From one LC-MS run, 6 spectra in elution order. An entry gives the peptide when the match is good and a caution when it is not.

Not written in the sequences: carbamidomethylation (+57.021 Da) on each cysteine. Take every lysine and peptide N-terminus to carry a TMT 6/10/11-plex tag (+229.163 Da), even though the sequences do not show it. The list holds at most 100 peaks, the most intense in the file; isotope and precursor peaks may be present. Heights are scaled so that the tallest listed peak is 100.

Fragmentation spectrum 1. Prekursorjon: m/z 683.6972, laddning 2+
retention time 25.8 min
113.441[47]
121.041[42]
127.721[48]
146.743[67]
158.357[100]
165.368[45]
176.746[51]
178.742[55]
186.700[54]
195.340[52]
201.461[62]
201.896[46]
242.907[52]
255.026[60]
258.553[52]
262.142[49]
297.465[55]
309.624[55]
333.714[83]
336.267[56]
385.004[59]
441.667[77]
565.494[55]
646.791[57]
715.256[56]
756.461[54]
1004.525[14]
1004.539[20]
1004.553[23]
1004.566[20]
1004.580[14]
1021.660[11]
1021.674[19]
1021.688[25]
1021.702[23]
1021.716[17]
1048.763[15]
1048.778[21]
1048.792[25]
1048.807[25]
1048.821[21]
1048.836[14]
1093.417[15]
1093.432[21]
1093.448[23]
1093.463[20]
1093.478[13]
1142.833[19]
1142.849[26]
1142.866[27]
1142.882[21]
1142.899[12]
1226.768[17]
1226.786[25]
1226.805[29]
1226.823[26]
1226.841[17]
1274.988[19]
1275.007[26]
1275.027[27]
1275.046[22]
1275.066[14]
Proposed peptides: unassigned

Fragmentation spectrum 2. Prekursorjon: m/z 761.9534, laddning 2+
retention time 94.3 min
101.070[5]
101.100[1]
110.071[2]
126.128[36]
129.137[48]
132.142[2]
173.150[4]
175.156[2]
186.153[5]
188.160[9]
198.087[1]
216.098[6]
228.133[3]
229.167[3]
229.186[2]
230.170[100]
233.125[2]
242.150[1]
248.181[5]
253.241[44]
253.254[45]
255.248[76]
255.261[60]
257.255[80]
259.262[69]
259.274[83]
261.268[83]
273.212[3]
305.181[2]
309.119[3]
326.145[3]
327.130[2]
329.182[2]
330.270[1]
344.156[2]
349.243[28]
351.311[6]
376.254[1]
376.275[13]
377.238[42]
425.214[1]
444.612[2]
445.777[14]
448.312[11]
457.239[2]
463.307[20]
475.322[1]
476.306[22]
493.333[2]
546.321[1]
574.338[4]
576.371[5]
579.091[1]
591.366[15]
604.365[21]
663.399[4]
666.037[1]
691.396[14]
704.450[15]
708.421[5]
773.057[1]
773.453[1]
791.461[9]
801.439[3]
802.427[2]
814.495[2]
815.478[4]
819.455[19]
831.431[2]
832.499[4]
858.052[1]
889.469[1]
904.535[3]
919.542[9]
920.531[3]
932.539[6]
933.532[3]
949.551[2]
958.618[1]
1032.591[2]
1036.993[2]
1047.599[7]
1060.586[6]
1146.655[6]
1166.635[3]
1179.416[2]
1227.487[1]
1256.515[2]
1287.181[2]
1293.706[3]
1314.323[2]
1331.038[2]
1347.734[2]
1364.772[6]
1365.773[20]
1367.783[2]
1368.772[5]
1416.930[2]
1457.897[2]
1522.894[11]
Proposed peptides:
- FVQSQSQLK 0.30
- FVSQQSQLK 0.15
Two adjacent residues could be the other way round.
Interpreted peaks (first sequence): [(376.275, "y1 +K"), (704.450, "y4 +SQL"), (919.542, "y6 +SQ"), (1047.599, "y7 +Q"), (377.238, "b1 +F"), (476.306, "b2 +V"), (604.365, "b3 +Q"), (691.396, "b4 +S"), (819.455, "b5 +Q"), (814.495, "y5-H2O"), (815.478, "y5-NH3"), (801.439, "b5-H2O"), (802.427, "b5-NH3"), (349.243, "a1"), (448.312, "a2"), (576.371, "a3"), (663.399, "a4"), (791.461, "a5"), (1522.894, "precursor"), (326.145, "internal QSQ-H2O"), (329.182, "internal SQL"), (344.156, "internal QSQ"), (457.239, "internal QSQL"), (101.070, "imm. Q"), (230.170, "cleaved tag"), (126.128, "reporter ion"), (129.137, "reporter ion")]

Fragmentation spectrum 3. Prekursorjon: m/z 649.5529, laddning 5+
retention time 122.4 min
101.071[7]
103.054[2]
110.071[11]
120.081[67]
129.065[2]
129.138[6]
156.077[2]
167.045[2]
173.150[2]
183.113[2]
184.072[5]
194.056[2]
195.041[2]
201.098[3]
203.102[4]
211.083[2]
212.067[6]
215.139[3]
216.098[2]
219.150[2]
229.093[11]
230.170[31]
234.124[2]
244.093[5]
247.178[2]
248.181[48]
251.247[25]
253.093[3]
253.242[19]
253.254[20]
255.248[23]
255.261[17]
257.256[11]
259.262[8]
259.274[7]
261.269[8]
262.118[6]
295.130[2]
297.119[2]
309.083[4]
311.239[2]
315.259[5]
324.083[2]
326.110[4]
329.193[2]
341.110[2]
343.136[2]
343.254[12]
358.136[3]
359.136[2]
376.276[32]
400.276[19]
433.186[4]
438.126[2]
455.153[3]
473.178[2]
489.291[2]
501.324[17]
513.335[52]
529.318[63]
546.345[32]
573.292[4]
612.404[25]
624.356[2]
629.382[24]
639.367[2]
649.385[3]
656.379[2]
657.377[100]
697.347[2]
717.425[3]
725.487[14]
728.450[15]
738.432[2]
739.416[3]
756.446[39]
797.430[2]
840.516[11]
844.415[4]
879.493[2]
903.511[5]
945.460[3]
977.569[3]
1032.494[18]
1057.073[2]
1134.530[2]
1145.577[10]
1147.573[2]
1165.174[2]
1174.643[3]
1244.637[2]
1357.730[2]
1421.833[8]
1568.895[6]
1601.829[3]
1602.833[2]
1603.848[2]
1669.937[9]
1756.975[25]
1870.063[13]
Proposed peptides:
- IEARPLDEALCSRYCLNLIDVHK 0.80
Interpreted peaks: [(376.276, "y1 +K"), (513.335, "y2 +H"), (612.404, "y3 +V"), (840.516, "y5 +ID"), (343.254, "b1 +I"), (315.259, "a1"), (110.071, "imm. H"), (230.170, "cleaved tag"), (129.138, "reporter ion")]

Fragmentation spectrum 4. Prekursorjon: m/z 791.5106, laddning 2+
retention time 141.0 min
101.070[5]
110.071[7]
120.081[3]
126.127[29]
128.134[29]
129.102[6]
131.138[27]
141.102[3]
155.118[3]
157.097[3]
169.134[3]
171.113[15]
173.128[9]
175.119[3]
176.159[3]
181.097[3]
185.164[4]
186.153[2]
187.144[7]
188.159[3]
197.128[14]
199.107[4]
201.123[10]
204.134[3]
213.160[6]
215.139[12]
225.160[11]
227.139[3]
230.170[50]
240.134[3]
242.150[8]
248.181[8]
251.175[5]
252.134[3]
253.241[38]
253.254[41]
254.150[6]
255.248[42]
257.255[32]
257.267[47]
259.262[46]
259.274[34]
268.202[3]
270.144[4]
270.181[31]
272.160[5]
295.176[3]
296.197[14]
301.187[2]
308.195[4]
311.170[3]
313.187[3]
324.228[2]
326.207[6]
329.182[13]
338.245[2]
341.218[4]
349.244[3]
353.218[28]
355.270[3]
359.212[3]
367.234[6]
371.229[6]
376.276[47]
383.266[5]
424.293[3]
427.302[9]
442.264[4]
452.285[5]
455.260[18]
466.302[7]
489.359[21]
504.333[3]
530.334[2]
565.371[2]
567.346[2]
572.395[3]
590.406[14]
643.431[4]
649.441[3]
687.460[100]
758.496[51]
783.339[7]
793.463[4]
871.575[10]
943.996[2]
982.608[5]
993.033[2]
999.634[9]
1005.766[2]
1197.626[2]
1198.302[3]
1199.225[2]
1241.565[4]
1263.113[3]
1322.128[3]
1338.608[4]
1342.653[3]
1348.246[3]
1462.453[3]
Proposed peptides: no reliable match

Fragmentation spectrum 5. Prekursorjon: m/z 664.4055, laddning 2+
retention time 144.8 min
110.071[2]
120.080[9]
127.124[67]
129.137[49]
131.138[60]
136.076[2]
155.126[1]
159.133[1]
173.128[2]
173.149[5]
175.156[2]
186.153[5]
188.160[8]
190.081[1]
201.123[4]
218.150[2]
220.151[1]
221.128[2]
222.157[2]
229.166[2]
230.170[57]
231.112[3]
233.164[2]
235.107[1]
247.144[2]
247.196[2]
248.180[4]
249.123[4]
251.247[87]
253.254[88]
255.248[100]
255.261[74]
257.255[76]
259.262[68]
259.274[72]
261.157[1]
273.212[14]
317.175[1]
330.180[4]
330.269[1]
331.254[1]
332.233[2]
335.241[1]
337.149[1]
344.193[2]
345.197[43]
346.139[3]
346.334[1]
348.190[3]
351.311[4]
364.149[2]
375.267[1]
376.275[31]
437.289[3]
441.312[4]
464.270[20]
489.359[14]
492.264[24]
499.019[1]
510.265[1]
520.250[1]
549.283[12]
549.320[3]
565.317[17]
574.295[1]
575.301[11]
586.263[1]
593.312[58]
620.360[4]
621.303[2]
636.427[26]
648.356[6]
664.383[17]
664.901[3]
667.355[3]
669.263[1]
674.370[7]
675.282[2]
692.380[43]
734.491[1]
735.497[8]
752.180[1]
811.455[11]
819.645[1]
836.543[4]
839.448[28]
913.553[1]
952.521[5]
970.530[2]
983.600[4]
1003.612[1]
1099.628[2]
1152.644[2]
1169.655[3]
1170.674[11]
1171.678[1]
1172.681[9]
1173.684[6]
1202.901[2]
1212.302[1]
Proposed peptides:
- DFTVFIK 0.90
Molecular formula: C59[13C]8H104N10[15N]2O15
Stretches of unproven order: none
Interpreted peaks: [(376.275, "y1 +K"), (489.359, "y2 +I"), (636.427, "y3 +F"), (735.497, "y4 +V"), (836.543, "y5 +T"), (345.197, "b1 +D"), (492.264, "b2 +F"), (593.312, "b3 +T"), (692.380, "b4 +V"), (839.448, "b5 +F"), (575.301, "b3-H2O"), (674.370, "b4-H2O"), (464.270, "a2"), (565.317, "a3"), (664.383, "a4"), (811.455, "a5"), (330.180, "internal FTV-H2O"), (348.190, "internal FTV"), (120.080, "imm. F"), (230.170, "cleaved tag"), (127.124, "reporter ion"), (129.137, "reporter ion"), (131.138, "reporter ion")]

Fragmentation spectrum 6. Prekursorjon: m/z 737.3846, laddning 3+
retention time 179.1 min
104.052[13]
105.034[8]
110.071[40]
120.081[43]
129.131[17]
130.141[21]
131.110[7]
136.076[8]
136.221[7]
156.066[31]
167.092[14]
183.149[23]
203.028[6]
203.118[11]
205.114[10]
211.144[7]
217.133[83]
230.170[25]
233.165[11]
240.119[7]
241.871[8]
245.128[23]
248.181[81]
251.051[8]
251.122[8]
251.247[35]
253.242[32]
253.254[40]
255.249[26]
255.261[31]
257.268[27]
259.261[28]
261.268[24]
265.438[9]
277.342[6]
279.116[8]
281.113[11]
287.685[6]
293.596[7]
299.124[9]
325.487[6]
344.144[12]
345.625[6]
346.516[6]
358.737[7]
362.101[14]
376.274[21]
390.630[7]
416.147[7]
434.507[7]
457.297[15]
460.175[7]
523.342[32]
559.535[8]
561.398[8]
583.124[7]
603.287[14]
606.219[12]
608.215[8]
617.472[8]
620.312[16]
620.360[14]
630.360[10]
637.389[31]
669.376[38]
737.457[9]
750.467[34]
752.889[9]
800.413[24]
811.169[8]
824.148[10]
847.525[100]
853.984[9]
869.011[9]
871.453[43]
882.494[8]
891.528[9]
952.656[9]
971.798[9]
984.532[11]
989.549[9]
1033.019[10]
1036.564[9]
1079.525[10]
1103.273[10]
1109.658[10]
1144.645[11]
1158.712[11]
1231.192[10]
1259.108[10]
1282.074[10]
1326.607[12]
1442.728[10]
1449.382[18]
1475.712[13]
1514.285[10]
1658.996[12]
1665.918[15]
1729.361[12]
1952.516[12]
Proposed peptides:
- LNPDMAIFITMNPGYAGR 0.70
Interpreted peaks: [(620.312, "y6"), (1079.525, "y10"), (457.297, "b2 +LN"), (669.376, "b4 +PD"), (800.413, "b5 +M"), (871.453, "b6 +A"), (984.532, "b7 +I"), (603.287, "y6-NH3"), (104.052, "imm. M"), (120.081, "imm. F"), (136.076, "imm. Y"), (230.170, "cleaved tag"), (129.131, "reporter ion"), (130.141, "reporter ion")]

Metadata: Species sampled: Mytilus galloprovincialis. Recorded for this sample: material: oocytes; multiplexed conditions: seawater control, DMSO 1.5 M, ethylene glycol 1.5 M, each cryoprotectant with flash freezing or monitored slow freezing; fraction: 7. Proteins were proteolysed with trypsin. Note that the instrument was LTQ Orbitrap Elite.